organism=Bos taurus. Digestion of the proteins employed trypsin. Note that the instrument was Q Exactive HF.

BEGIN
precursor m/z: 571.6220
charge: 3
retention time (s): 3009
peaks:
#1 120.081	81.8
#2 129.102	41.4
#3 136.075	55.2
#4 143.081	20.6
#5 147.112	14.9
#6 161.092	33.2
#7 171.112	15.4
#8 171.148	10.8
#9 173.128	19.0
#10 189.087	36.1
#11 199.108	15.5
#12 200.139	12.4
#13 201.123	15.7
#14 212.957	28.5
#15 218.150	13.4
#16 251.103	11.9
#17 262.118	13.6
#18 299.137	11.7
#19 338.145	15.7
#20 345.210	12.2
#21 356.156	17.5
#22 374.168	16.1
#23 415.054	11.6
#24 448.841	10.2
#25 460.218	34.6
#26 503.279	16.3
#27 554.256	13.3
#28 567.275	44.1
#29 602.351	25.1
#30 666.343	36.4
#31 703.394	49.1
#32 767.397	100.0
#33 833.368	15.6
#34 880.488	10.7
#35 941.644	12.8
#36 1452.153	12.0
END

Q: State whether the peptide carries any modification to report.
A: The answer is yes: oxidation on M14.

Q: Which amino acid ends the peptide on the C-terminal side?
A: K, that is, lysine.

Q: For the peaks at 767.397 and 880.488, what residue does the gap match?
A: The two peaks differ by 113.091; this matches leucine or isoleucine (L/I), residue mass 113.084.

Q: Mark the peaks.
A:
- 147.112: y1 +K
- 218.150: y2 +A
- 567.275: y5 +TM(+15.99)T
- 666.343: y6 +V
- 767.397: y7 +T
- 880.488: y8 +I
- 189.087: b2 +ST
- 374.168: b5 +GGA
- 833.368: b9
- 129.102: y1-18
- 200.139: y2-18
- 201.123: y2-17
- 503.279: y5-64
- 602.351: y6-64
- 703.394: y7-64
- 356.156: b5-18
- 554.256: b7-18
- 161.092: a2
- 171.112: PT-28 internal
- 199.108: PT internal
- 262.118: FN internal
- 460.218: PTFN internal
- 120.081: imm. F

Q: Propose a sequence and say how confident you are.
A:
1. STGGAPTFNITVTM(+15.99)TAK (prob. 99%)

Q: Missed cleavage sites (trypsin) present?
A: Missed cleavages: none.

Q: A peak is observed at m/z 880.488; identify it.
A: The ion observed at m/z 880.488 is y8. It represents the last 8 residues (ITVTMTAK), charge 1+.

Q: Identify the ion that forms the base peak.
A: Ion y7 is the peak at m/z 767.397: the last 7 residues (TVTMTAK), charge 1+.

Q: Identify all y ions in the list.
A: y1, y2, y5, y6, y7 and y8.